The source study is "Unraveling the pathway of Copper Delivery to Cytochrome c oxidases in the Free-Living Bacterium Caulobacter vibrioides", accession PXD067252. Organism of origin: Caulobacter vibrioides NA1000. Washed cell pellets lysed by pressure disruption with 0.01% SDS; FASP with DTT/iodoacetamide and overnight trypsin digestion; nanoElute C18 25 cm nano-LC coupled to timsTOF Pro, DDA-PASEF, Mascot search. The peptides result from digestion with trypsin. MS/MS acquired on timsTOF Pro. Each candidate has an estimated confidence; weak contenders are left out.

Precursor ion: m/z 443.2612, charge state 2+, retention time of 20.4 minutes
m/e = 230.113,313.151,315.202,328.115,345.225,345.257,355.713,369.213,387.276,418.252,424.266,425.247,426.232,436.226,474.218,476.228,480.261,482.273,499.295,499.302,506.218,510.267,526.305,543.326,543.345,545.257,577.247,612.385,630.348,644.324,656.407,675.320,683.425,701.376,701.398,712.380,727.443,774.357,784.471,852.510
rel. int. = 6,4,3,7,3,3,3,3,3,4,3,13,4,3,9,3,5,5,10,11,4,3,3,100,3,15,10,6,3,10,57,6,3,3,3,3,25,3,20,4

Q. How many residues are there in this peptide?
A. 9 residues long.

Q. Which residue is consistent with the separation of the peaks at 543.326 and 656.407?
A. Observed 113.081, residue mass 113.084, matched to leucine or isoleucine (L/I).

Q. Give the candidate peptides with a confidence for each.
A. TGAITPVAR
Match confidence: 0.99
Other candidates: none in contention

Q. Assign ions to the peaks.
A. 230.113 b3, 345.225 y3, 355.713 y7-NH3²⁺, 369.213 internal TPVA, 424.266 y4-H2O, 425.247 y4-NH3, 426.232 b5-H2O, 526.305 y5-NH3, 543.326 y5, 656.407 y6, 727.443 y7, 784.471 y8

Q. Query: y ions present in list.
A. y3, y5, y6, y7 and y8.

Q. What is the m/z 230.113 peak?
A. The peak at m/z 230.113 comes from b3, that is, the first 3 residues (TGA), charge 1+.

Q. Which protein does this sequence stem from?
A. DNA ligase (ligA, B8H5Y7), residues 346 to 354.

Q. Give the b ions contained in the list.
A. b3.